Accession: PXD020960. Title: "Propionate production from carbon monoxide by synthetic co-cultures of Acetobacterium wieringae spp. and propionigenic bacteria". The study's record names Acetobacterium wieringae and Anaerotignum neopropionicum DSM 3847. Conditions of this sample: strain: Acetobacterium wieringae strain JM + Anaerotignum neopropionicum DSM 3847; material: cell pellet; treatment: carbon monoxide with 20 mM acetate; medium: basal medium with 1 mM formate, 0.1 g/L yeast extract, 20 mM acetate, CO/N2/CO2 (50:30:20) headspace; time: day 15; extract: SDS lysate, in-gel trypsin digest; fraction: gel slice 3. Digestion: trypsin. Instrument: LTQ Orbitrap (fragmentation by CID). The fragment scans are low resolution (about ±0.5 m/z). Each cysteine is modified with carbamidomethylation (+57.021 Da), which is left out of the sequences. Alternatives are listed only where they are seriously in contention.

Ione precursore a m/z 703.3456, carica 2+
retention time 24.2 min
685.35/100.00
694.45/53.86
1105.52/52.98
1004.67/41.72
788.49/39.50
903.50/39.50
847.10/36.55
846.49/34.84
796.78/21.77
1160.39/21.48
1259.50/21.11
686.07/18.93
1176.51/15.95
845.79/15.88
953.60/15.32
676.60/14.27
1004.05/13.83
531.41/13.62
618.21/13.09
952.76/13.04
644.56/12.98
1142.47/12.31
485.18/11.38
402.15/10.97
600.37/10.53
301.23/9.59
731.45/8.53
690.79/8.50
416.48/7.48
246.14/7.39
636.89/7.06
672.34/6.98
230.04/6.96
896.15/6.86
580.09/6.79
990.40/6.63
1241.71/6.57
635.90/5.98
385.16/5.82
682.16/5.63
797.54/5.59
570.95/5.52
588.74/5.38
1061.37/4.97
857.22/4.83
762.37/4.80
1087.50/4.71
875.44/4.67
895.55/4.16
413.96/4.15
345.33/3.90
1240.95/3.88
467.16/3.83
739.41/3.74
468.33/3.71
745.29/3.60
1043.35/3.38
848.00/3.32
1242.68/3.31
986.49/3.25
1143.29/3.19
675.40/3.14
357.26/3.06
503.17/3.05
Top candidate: DNATTDGSLDAVVK (high, 99%)
PTMs: none
Formula: C57H96N16O25
Monoisotopic mass: 1404.6733 Da
Error: +2.4 ppm
Explained intensity: 55%
Cleavages seen: 12 of 13
Order not shown by the fragments: D1-N2
Marked peaks:
* 246.14 = y2
* 345.33 = y3
* 531.41 = y5
* 644.56 = y6
* 731.45 = y7
* 788.49 = y8
* 903.50 = y9
* 1004.67 = y10
* 1105.52 = y11
* 1176.51 = y12
* 230.04 = b2
* 301.23 = b3
* 402.15 = b4
* 503.17 = b5
* 618.21 = b6
* 675.40 = b7
* 762.37 = b8
* 875.44 = b9
* 990.40 = b10
* 1061.37 = b11
* 1160.39 = b12
* 1259.50 = b13
* 986.49 = y10-H2O
* 1087.50 = y11-H2O
* 385.16 = b4-NH3
* 485.18 = b5-H2O
* 600.37 = b6-H2O
* 745.29 = b8-NH3
* 857.22 = b9-H2O
* 1043.35 = b11-H2O
* 1142.47 = b12-H2O
* 1241.71 = b13-H2O
* 694.45 = precursor-H2O^2+
* 1143.29 = b12-H2O iso1
* 1242.68 = b13-H2O iso1